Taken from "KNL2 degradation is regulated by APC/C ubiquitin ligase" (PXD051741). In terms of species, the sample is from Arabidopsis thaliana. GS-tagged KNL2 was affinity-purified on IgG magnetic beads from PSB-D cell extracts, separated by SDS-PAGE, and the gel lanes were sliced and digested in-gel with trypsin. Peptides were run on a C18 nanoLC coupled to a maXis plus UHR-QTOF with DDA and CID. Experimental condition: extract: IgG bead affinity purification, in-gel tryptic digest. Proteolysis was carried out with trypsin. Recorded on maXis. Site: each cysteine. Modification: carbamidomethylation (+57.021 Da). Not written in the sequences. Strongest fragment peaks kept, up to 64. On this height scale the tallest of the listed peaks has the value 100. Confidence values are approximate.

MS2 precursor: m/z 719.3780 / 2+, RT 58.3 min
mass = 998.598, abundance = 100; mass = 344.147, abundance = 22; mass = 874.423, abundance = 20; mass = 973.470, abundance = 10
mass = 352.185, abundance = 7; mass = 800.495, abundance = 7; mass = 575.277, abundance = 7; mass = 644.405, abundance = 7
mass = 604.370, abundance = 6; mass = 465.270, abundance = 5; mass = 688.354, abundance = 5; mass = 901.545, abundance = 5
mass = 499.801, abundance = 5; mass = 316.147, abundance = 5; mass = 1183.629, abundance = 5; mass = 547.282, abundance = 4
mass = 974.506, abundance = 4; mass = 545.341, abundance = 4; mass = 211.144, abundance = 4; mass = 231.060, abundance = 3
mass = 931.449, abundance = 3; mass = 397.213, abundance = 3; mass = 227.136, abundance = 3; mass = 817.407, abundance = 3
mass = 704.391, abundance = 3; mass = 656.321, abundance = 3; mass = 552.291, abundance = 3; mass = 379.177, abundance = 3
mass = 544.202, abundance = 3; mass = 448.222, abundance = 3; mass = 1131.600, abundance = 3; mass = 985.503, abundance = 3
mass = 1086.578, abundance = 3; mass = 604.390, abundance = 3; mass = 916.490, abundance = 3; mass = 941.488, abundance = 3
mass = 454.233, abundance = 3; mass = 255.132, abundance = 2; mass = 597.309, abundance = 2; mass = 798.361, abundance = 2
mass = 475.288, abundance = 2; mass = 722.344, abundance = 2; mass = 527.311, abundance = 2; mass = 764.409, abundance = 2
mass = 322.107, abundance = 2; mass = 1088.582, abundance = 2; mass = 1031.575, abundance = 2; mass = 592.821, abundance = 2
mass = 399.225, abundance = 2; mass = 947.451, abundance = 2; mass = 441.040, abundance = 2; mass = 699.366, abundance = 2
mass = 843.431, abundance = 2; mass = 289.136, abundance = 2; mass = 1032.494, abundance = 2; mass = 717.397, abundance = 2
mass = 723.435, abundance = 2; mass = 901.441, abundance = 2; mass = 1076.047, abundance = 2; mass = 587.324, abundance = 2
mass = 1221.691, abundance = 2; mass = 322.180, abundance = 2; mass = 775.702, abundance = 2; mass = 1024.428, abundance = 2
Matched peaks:
| m/z | ion |
|---|---|
| 575.277 | y5+ |
| 688.354 | y6+ |
| 817.407 | y7+ |
| 874.423 | y8+ |
| 1086.578 | y10+ |
| 1183.629 | y11+ |
| 255.132 | b2+ |
| 352.185 | b3+ |
| 465.270 | b4+ |
| 227.136 | a2+ |
What it could be:
1. (+26.02)-DLPLVGEIPSSER, probability 0.90
PTMs: an acetaldehyde adduct on the N-terminus; Calculated monoisotopic mass: 1436.7511 Da; Precursor neutral mass: 1436.741 Da